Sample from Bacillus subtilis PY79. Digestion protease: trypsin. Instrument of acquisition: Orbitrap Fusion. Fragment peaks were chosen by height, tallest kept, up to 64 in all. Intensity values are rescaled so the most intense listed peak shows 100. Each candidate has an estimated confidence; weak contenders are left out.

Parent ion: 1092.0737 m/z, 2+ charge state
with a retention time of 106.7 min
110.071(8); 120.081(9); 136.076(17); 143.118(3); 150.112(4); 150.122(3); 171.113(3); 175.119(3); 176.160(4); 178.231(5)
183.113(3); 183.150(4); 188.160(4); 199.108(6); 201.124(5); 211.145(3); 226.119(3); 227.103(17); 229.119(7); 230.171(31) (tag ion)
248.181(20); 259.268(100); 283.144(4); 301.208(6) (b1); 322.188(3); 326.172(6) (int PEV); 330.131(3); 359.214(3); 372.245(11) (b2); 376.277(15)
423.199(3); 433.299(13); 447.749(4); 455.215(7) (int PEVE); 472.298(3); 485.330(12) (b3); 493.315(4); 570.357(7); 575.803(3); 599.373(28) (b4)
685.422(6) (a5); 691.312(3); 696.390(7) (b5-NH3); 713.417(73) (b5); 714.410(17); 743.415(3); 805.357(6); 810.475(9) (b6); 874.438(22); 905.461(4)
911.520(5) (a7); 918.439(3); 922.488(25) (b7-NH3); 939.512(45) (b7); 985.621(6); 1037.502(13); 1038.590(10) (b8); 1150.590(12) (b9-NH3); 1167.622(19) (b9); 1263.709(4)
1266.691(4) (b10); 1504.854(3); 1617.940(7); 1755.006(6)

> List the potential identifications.
- [TMT6plex]-AALNNPEVEVVAVNDLTDA | secure

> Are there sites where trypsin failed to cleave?
None.

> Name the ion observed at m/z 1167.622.
What appears at m/z 1167.622 is b9, namely the first 9 residues (AALNNPEVE), charge 1+.

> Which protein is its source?
Glyceraldehyde-3-phosphate dehydrogenase 1 (gapA, P09124), residues 20 to 38.